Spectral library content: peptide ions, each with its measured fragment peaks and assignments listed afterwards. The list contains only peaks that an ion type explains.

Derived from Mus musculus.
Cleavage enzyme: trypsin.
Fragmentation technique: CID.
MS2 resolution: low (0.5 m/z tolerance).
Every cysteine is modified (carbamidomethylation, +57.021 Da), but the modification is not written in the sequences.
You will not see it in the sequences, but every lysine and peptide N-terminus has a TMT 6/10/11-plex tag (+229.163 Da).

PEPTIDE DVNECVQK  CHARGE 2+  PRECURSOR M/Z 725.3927
345.12 15 b1
376.21 18 y1
416.21 5 a2
444.06 11 b2
504.27 16 y2
558.11 9 b3
603.16 5 y3
659.16 5 a4
687.20 22 b4
716.47 100 p-H2O++
763.16 26 y4
847.08 7 b5
892.18 8 y5
946.24 17 b6
1006.21 22 y6
1074.12 11 b7
1075.15 5 b7 isotope
1105.38 15 y7
Confidence in the match: 0.99